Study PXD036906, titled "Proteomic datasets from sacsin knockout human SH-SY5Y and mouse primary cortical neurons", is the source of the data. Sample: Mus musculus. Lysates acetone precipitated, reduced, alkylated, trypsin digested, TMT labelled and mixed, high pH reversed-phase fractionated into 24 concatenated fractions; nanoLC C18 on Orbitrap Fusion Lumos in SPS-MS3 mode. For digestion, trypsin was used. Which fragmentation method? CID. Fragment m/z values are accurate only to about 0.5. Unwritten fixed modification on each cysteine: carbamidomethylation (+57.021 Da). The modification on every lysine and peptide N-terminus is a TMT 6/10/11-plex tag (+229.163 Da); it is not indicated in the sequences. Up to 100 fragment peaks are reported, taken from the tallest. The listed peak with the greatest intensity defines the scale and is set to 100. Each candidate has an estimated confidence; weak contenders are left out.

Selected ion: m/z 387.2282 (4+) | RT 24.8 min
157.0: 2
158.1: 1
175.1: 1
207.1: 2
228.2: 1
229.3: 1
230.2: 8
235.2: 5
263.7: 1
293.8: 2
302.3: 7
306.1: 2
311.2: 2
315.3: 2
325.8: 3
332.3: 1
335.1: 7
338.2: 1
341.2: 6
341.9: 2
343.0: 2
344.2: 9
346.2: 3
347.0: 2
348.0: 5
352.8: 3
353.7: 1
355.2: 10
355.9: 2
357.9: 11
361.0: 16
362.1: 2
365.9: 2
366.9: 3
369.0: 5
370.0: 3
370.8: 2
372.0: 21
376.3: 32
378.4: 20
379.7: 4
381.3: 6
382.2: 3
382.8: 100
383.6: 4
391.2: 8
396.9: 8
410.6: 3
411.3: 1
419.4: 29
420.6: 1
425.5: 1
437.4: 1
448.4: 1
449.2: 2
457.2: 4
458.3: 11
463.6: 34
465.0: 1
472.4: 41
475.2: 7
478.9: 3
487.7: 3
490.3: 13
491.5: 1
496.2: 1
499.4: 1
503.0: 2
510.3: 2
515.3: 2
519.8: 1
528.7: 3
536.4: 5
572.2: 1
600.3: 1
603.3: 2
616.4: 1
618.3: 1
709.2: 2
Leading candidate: SASPHPHLNK (confidence 99%)
Mods: only the fixed ones
Elemental formula: C63[13C]8H114N18[15N]2O18
Calculated monoisotopic mass: 1544.8829 Da
Precursor error: +0.5 ppm
Intensity explained: 50%
Protein: Synapsin-3 (Syn3, Q8JZP2)
Precursor neutral mass: 1544.884 Da
Interpreted peaks:
355.2,b(5)^2+
357.9,y(7)^3+
376.3,y(1)
382.8,p-H2O^4+
391.2,b(9)^3+
419.4,y(5)^2+
457.2,b(3)-H2O
472.4,b(7)^2+
475.2,b(3)
490.3,y(2)
491.5,y(2) isotope
528.7,b(8)^2+
536.4,y(7)^2+